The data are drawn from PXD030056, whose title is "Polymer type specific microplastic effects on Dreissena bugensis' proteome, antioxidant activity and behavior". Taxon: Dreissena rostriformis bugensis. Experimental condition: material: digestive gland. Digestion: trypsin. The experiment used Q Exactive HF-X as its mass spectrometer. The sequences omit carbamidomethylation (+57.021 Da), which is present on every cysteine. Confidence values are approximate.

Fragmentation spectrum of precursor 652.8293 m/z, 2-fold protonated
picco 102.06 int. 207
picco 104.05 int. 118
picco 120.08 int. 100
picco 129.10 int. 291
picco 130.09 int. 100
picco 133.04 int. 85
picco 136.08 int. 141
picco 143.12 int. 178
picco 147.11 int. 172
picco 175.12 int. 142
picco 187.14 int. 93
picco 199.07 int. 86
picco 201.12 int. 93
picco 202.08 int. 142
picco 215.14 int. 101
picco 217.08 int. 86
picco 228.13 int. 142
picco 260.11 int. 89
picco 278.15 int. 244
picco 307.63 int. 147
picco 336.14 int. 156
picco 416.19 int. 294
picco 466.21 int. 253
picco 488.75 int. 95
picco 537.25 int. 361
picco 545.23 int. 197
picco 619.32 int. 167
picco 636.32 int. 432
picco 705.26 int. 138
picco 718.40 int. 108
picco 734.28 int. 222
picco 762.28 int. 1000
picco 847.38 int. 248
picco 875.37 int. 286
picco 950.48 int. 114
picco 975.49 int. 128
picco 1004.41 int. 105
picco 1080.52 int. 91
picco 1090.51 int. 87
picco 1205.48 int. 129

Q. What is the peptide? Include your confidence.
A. LTDQEVAEMIR
Posterior probability: 0.99
Runners-up: none found

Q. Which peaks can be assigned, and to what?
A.
102.06 imm(E)
104.05 imm(M)
175.12 y1
187.14 a2
215.14 b2
537.25 y9-NH3++
619.32 y5
718.40 y6
975.49 y8
1090.51 y9

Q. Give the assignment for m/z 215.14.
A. The signal at m/z 215.14 corresponds to b2, namely the first 2 residues (LT), charge 1+.

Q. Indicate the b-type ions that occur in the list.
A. b2.